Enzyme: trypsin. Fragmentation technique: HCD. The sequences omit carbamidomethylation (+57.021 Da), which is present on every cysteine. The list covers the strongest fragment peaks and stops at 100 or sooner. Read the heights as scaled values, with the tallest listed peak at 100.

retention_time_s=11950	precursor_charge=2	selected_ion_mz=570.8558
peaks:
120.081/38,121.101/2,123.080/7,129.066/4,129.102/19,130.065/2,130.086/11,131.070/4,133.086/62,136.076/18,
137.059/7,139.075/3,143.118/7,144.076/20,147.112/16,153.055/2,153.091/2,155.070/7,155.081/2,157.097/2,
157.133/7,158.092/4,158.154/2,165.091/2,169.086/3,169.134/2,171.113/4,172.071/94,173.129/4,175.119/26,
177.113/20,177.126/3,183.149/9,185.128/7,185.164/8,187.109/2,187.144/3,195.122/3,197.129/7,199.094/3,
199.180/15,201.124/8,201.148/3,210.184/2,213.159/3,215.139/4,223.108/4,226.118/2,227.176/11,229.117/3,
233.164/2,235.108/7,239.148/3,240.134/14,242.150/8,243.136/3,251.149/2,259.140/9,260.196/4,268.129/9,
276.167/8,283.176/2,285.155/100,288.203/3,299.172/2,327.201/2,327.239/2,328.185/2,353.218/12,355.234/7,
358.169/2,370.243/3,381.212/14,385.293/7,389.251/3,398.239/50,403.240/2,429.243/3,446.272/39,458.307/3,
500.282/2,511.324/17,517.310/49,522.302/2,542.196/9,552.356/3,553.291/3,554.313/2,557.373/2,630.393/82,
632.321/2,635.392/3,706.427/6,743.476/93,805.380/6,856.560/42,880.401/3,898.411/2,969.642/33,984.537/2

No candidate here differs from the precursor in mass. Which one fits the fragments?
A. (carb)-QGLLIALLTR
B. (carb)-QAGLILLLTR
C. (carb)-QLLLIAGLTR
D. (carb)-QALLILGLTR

(carb)-QLLLIAGLTR, labeled C. The b and y ion matches total 5 for A, 5 for B, 13 for C and 6 for D.

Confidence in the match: 99%
Fragment assignments:
175.119	y1
276.167	y2
389.251	y3
446.272	y4
517.310	y5
630.393	y6
743.476	y7
856.560	y8
969.642	y9
172.071	b1
285.155	b2
398.239	b3
511.324	b4
158.092	y1-NH3
259.140	y2-NH3
429.243	y4-NH3
500.282	y5-NH3
268.129	b2-NH3
381.212	b3-NH3
144.076	a1
370.243	a3
129.066	AG internal
143.118	GL-CO internal
157.133	IA-CO internal
171.113	GL internal
185.128	IA internal
187.144	LT-CO internal
197.129	LT-H2O internal
199.180	LL-CO internal
215.139	LT internal
227.176	LL internal
242.150	IAG internal
355.234	LIAG internal